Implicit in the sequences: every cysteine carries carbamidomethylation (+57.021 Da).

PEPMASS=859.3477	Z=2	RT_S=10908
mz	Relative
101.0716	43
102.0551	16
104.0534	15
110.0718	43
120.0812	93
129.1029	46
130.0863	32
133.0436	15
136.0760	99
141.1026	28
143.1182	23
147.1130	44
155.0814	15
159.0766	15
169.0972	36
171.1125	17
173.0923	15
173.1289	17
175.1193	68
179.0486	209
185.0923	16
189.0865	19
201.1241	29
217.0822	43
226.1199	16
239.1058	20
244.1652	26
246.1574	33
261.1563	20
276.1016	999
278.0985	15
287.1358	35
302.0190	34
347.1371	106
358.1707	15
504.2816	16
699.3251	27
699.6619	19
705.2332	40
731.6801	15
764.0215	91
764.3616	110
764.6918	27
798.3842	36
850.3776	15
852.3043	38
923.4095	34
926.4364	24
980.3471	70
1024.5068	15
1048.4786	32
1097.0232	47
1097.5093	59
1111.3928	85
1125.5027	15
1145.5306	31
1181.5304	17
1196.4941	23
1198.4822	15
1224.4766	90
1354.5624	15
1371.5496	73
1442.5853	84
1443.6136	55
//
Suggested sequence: YCEHDFQMLFAPC
Estimated confidence: almost certain, 99%
Formula: C76H104N18O22S3; Monoisotopic mass: 1716.6735 Da; Matched intensity: 62%; Bond coverage: 8 of 12; Measured neutral mass: 1716.681 Da; Specificity: one end was not made by the enzyme
Fragment annotation:
y2: 276.1016
y1: 179.0486
y3: 347.1371
immonium Y: 136.0760
immonium F: 120.0812
b9: 1224.4766
b8: 1111.3928
b11: 1442.5853
b10: 1371.5496
b7: 980.3471
immonium H: 110.0718
immonium Q: 101.0716
b5: 705.2332
b6: 852.3043
internal-AP: 169.0972
internal-AP-CO: 141.1026
immonium E: 102.0551
immonium C(cam): 133.0436
immonium M: 104.0534

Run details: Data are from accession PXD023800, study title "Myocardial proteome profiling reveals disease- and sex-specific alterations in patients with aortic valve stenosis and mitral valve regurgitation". The sample was prepared from Homo sapiens. Sample conditions: run type: pooled QC; method: Q Exactive HF-X, label-free data-dependent acquisition, unfractionated. Proteolysis was carried out with trypsin. Method used for fragmentation: HCD.